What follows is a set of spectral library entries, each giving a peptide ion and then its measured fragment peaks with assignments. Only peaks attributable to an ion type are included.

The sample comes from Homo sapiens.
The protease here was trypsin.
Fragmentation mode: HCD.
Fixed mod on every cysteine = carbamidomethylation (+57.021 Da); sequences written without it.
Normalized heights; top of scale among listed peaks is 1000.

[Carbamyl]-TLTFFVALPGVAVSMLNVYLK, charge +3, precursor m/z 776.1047
    m/z=240.134 | height=361 | assignment=b2-H2O
    m/z=247.144 | height=98 | assignment=FV internal
    m/z=254.149 | height=132 | assignment=PGV internal
    m/z=258.146 | height=89 | assignment=b2
    m/z=318.182 | height=299 | assignment=FVA internal
    m/z=325.188 | height=236 | assignment=PGVA internal
    m/z=341.182 | height=864 | assignment=b3-H2O
    m/z=359.193 | height=316 | assignment=b3
    m/z=394.216 | height=81 | assignment=FFV internal
    m/z=424.258 | height=98 | assignment=PGVAV internal
    m/z=488.251 | height=630 | assignment=b4-H2O
    m/z=506.260 | height=321 | assignment=b4
    m/z=636.371 | height=124 | assignment=y5
    m/z=653.333 | height=148 | assignment=b5
    m/z=695.899 | height=101 | assignment=y13++
    m/z=749.456 | height=311 | assignment=y6
    m/z=823.426 | height=104 | assignment=b7
    m/z=880.496 | height=284 | assignment=y7
    m/z=967.528 | height=1000 | assignment=y8
    m/z=1066.599 | height=419 | assignment=y9
    m/z=1137.634 | height=402 | assignment=y10
    m/z=1390.783 | height=841 | assignment=y13
Estimated probability: 0.99

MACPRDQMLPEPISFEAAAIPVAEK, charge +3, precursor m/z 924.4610
    m/z=227.103 | height=202 | assignment=PE internal
    m/z=324.155 | height=167 | assignment=PEP internal
    m/z=347.192 | height=154 | assignment=y3
    m/z=543.314 | height=1000 | assignment=y5
    m/z=656.404 | height=204 | assignment=y6
    m/z=721.902 | height=130 | assignment=y14++
    m/z=727.441 | height=238 | assignment=y7
    m/z=798.473 | height=323 | assignment=y8
    m/z=869.509 | height=294 | assignment=y9
    m/z=990.401 | height=165 | assignment=b8
    m/z=998.549 | height=268 | assignment=y10
    m/z=1075.491 | height=327 | assignment=a9
    m/z=1103.482 | height=917 | assignment=b9
    m/z=1145.642 | height=152 | assignment=y11
    m/z=1232.648 | height=371 | assignment=y12
    m/z=1329.576 | height=653 | assignment=b11
    m/z=1442.791 | height=171 | assignment=y14
    m/z=1443.783 | height=184 | assignment=y14 isotope
Estimated probability: 0.99

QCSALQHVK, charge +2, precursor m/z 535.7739
    m/z=101.071 | height=112 | assignment=a1
    m/z=110.071 | height=417 | assignment=Imm-H
    m/z=129.102 | height=299 | assignment=y1-H2O
    m/z=147.112 | height=306 | assignment=y1
    m/z=272.070 | height=114 | assignment=b2-NH3
    m/z=359.100 | height=118 | assignment=b3-NH3
    m/z=383.239 | height=302 | assignment=y3
    m/z=404.181 | height=133 | assignment=b7-H2O++
    m/z=430.141 | height=98 | assignment=b4-NH3
    m/z=511.298 | height=136 | assignment=y4
    m/z=526.767 | height=820 | assignment=precursor-H2O++
    m/z=527.263 | height=1000 | assignment=precursor-NH3++
    m/z=624.378 | height=292 | assignment=y5
    m/z=670.295 | height=302 | assignment=b6-H2O
    m/z=695.414 | height=145 | assignment=y6
    m/z=782.451 | height=669 | assignment=y7
Estimated probability: 0.99

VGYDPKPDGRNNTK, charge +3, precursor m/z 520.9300
    m/z=129.102 | height=1000 | assignment=a2
    m/z=130.086 | height=319 | assignment=y1-NH3
    m/z=136.076 | height=420 | assignment=Imm-Y
    m/z=147.113 | height=437 | assignment=y1
    m/z=157.097 | height=111 | assignment=b2
    m/z=226.154 | height=498 | assignment=PK internal
    m/z=248.160 | height=130 | assignment=y2
    m/z=345.187 | height=367 | assignment=y6++
    m/z=438.234 | height=105 | assignment=DPKP internal
    m/z=451.227 | height=302 | assignment=y8++
    m/z=515.272 | height=93 | assignment=y9++
    m/z=563.801 | height=745 | assignment=y10++
    m/z=689.367 | height=161 | assignment=y6
    m/z=731.356 | height=292 | assignment=y13++
    m/z=884.423 | height=104 | assignment=y8-NH3
    m/z=901.447 | height=835 | assignment=y8
Estimated probability: 0.99